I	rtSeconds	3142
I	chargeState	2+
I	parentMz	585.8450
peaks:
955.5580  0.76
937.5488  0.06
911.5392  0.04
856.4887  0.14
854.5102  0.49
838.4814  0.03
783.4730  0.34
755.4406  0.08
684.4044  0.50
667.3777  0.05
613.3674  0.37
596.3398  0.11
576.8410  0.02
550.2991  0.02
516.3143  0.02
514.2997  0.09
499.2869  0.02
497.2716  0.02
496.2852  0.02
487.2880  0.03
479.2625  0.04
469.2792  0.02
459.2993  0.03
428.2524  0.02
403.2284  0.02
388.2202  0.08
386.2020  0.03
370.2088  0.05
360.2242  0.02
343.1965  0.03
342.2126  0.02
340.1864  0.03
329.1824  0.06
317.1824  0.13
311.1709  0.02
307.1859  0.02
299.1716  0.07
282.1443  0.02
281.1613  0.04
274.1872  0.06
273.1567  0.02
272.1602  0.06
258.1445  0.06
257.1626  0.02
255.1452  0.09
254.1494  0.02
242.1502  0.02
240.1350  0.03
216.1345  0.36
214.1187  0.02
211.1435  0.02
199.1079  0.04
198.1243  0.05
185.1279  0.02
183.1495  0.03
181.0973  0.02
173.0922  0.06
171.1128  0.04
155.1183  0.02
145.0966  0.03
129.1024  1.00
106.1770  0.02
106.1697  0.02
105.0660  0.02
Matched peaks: {"274.1872": "y2 +RV", "403.2284": "y3 +E", "516.3143": "y4 +I", "613.3674": "y5 +P", "307.1859": "y5^2", "684.4044": "y6 +A", "783.4730": "y7 +V", "854.5102": "y8 +A", "955.5580": "y9 +T", "216.1345": "b2 +SK", "317.1824": "b3 +T", "388.2202": "b4 +A", "487.2880": "b5 +V", "257.1626": "y2-17", "386.2020": "y3-17", "499.2869": "y4-17", "596.3398": "y5-17", "667.3777": "y6-17", "937.5488": "y9-18", "198.1243": "b2-18", "199.1079": "b2-17", "299.1716": "b3-18", "370.2088": "b4-18", "469.2792": "b5-18", "360.2242": "a4", "576.8410": "parent-18^2", "145.0966": "internal TA-28", "171.1128": "internal AV", "173.0922": "internal TA", "183.1495": "internal PI-28", "211.1435": "internal PI", "242.1502": "internal AVA", "254.1494": "internal TAV-18", "272.1602": "internal TAV", "340.1864": "internal PIE", "343.1965": "internal TAVA", "496.2852": "internal PIER"}
Match: SKTAVAPIERV [0.99]
PTMs: none; Formula: C51H91N15O16; Bonds covered: 8 of 10; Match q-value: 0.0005; Neutral mass: 1169.675 Da; Stretches of unproven order: S1-K2, R10-V11

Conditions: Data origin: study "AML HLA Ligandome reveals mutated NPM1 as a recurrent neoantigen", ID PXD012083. In terms of species, the sample is from Homo sapiens. The sample: material: peripheral blood mononuclear cells; clinical group: acute myeloid leukemia; extract: HLA-bound peptides (immunoprecipitation). The peptides under study were measured in the absence of a protease digestion step. Tandem mass spectra were obtained by HCD.